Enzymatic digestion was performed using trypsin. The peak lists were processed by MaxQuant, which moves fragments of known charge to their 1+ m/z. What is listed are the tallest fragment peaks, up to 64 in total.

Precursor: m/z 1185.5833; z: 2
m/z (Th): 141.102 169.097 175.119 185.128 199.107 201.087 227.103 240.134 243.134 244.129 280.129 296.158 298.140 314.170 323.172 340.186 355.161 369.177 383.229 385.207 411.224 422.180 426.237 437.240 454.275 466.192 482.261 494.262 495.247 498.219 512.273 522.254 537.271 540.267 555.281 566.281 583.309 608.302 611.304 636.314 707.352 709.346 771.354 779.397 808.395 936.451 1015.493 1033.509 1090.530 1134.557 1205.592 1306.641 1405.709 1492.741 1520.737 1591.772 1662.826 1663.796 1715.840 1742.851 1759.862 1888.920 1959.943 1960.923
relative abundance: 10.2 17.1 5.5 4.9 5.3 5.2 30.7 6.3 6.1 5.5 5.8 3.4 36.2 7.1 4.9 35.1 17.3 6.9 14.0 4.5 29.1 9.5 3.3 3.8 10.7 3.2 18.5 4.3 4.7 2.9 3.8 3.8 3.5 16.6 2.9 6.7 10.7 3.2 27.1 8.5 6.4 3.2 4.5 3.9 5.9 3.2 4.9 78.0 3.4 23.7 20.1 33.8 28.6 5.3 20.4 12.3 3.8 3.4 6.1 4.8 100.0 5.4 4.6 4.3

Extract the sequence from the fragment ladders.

The neutral mass calculated from the precursor m/z 1185.5833 and charge 2+ is 2369.152 Da.

Stepping through the y ions from the C-terminus, beginning from water plus a proton (19.018):
y1 175.119: +156.101 = R
y3 422.180: +247.061 = possibly C(+57.02) + S
y5 636.314: +214.134 = possibly L/I + T
y6 707.352: +71.038 = A
y7 808.395: +101.043 = T
y ion 936.451: +128.056 = possibly Q, or A + G
y ion 1033.509: +97.058 = P
y ion 1134.557: +101.048 = T
y ion 1205.592: +71.035 = A
y ion 1306.641: +101.049 = T
y ion 1405.709: +99.068 = V
y ion 1520.737: +115.028 = D
y ion 1591.772: +71.035 = A
y ion 1662.826: +71.054 = A
y ion 1759.862: +97.036 = P
y ion 1888.920: +129.058 = E
y ion 1959.943: +71.023 = A
Step from the last y ion to MH+: 410.22 = a gap (residues unknown)

b ions read from the N-terminal end; the starting point is a proton (1.007):
b2 169.097: +168.090 = possibly A + P
b3 298.140: +129.043 = E
b4 411.224: +113.084 = L/I
b5 482.261: +71.037 = A
b6 611.304: +129.043 = E
b8 779.397: +168.093 = possibly A + P

Sequence with mass gaps: [168.090]ELAEPAADVTATP[128.056]TA[214.134][247.061]R. L stands for leucine or isoleucine, which have the same mass.

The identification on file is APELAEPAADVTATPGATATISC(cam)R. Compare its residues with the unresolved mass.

Gap 168.090 -> AP (168.090)
Gap 128.056 -> GA (128.059)
Gap 214.134 -> TI (214.132)
Gap 247.061 -> SC(cam) (247.063)
Total: 2369.153 Da calculated, 2369.152 Da from the precursor.

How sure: 99%
Peaks accounted for: 141.102 a2, 169.097 b2, 175.119 y1, 185.128 int(LA), 199.107 int(TP), 201.087 int(AE), 227.103 int(PE), 240.134 int(PAA), 243.134 int(EL), 244.129 int(ATA), 280.129 b3-18, 296.158 int(ELA-18), 298.140 b3, 314.170 int(ELA), 340.186 int(PEL), 355.161 int(PAAD), 369.177 int(AEPA), 383.229 a4, 411.224 b4, 422.180 y3, 482.261 b5, 540.267 int(PELAE), 555.281 int(PAADVT), 583.309 a6, 611.304 b6, 636.314 y5, 707.352 y6, 779.397 b8, 808.395 y7, 936.451 y9, 1015.493 y10-18, 1033.509 y10, 1134.557 y11, 1205.592 y12, 1306.641 y13, 1405.709 y14, 1520.737 y15, 1591.772 y16, 1662.826 y17, 1742.851 y18-17, 1759.862 y18, 1888.920 y19, 1959.943 y20